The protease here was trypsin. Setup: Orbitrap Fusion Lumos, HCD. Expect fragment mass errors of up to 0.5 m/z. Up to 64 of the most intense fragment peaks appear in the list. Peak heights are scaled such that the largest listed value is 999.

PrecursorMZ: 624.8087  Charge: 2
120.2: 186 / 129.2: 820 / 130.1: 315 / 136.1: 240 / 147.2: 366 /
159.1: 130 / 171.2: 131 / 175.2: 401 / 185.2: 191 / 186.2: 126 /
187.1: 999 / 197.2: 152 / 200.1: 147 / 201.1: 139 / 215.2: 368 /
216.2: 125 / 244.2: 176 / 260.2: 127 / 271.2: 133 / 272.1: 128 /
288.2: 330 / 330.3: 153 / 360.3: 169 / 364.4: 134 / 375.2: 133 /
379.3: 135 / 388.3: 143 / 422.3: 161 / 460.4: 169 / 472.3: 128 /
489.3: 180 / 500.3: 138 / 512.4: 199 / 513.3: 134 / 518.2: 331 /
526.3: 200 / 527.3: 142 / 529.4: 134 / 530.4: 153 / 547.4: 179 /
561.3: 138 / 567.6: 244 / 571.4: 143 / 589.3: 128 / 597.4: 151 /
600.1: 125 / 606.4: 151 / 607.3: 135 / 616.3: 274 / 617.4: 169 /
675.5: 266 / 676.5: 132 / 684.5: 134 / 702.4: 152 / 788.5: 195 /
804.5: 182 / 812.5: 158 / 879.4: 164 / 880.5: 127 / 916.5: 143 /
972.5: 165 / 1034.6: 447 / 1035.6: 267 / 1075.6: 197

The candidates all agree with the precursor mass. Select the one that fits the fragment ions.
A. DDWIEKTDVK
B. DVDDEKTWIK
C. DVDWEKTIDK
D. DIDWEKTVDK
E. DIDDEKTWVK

Answer: B
How many b and y ions match? 4 for A, 12 for B, 8 for C, 4 for D and 2 for E.

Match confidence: firm
Peak labels: y1-H2O (129.2), y1 (147.2), immonium W (159.1), a2 (187.1), b2-H2O (197.2), b2 (215.2), y2 (260.2), b3 (330.3), y7(2+) (460.4), y8(2+) (518.2), y4-H2O (529.4), y4-NH3 (530.4), y4 (547.4), y9(2+) (567.6), y5 (675.5), y5 13C (676.5), b6 (702.4), y6 (804.5), y8 (1034.6), y8 13C (1035.6)